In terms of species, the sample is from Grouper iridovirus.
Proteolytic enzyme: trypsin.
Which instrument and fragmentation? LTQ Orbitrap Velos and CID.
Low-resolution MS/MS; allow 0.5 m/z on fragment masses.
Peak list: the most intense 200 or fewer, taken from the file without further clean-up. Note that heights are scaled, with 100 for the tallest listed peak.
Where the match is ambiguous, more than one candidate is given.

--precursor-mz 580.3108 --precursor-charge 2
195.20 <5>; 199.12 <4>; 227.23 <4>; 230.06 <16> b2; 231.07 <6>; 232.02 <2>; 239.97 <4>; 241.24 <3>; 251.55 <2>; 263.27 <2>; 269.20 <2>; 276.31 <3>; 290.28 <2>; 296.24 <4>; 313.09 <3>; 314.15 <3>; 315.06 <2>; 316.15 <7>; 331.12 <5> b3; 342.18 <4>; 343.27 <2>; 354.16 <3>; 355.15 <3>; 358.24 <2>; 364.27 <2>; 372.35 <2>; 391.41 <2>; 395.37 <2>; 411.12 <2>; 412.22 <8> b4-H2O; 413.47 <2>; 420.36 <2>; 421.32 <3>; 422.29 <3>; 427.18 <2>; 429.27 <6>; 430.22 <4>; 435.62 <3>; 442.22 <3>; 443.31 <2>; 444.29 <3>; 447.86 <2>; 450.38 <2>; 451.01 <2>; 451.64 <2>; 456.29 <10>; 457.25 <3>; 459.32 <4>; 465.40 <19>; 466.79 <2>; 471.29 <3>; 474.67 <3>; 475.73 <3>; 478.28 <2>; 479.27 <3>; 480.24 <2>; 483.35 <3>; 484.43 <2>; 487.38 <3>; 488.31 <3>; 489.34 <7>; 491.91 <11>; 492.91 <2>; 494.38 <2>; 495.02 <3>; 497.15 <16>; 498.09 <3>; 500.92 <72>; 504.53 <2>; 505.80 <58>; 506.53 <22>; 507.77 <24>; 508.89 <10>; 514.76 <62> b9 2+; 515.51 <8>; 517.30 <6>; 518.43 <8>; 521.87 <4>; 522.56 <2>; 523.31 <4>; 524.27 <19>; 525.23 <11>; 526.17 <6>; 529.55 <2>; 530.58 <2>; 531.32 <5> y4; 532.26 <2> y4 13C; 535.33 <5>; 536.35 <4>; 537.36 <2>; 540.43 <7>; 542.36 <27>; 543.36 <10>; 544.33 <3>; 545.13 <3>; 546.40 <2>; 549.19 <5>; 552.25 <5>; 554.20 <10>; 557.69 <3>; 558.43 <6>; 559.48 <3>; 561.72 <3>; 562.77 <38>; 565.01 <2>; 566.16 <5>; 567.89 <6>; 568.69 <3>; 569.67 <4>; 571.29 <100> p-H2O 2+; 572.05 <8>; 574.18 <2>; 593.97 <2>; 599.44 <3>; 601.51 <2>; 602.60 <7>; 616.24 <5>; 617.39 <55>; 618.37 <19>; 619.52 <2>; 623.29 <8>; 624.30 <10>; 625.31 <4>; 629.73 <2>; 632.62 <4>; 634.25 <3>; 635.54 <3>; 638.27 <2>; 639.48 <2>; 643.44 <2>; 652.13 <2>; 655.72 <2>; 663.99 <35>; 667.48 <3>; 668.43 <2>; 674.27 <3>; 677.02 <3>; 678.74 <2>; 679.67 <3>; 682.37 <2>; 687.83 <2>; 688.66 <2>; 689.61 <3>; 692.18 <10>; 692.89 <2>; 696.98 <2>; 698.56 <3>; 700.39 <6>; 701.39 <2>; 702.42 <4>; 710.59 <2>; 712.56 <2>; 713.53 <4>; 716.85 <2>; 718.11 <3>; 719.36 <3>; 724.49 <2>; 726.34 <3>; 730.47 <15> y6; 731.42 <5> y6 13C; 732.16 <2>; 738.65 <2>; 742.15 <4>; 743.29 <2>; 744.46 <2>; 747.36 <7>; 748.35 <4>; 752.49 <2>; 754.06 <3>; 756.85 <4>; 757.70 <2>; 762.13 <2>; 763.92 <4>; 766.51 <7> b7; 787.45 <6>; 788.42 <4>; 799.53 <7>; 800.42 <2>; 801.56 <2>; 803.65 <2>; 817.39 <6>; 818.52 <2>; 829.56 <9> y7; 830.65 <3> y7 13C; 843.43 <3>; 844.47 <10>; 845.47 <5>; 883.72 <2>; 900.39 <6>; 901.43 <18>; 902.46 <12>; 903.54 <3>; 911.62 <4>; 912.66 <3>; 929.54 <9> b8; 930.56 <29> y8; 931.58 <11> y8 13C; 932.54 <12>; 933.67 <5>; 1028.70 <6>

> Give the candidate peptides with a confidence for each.
1. TQTVQAHYVL [confident]

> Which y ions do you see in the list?
y4, y6, y7 and y8.

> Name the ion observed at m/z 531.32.
Peak m/z 531.32 -> y4: the last 4 residues (HYVL), charge 1+.